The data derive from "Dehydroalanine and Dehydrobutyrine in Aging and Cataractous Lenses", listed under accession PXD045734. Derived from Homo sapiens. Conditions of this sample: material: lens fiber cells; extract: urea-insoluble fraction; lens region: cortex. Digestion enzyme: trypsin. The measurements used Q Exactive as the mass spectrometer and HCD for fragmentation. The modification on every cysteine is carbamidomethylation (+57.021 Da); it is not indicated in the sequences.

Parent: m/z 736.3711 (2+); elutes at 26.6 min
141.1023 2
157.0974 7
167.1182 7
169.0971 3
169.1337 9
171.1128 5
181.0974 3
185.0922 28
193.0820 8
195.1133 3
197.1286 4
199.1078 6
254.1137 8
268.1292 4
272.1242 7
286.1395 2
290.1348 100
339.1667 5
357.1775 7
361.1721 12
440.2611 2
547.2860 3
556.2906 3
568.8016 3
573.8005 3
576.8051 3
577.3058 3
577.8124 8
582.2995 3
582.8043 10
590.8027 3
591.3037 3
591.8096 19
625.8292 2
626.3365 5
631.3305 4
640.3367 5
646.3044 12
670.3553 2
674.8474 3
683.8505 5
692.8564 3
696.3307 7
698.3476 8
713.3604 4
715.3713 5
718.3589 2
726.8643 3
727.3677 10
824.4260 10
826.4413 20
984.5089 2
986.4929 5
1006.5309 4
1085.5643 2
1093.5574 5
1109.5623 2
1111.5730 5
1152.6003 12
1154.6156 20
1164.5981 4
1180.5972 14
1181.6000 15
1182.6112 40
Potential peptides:
#1 PVSREEKPTSAPSS, fairly high, 90%
Theoretical neutral mass: 1470.7314 Da
Taxon: Homo sapiens
Neutral mass: 1470.728 Da
Identified fragments:
  141.1023 int AP-28
  157.0974 int PS-28
  169.0971 int AP
  169.1337 a(2)
  171.1128 int PT-28
  181.0974 int PT-18
  185.0922 int PS
  193.0820 y(2)
  197.1286 b(2)
  199.1078 int PT
  268.1292 int PTS-18
  272.1242 y(3)-18
  286.1395 int PTS
  290.1348 y(3)
  357.1775 int PTSA
  361.1721 y(4)
  440.2611 b(4)
  547.2860 b(10)-18^2
  556.2906 b(10)^2
  582.8043 b(11)-18^2
  591.8096 b(11)^2
  631.3305 b(12)-18^2
  640.3367 b(12)^2
  646.3044 y(7)
  670.3553 a(6)
  674.8474 b(13)-18^2
  683.8505 b(13)^2
  698.3476 b(6)
  727.3677 prec-18^2
  826.4413 b(7)
  1006.5309 b(9)-18
  1093.5574 b(10)-18
  1111.5730 b(10)
  1154.6156 a(11)
  1164.5981 b(11)-18
  1182.6112 b(11)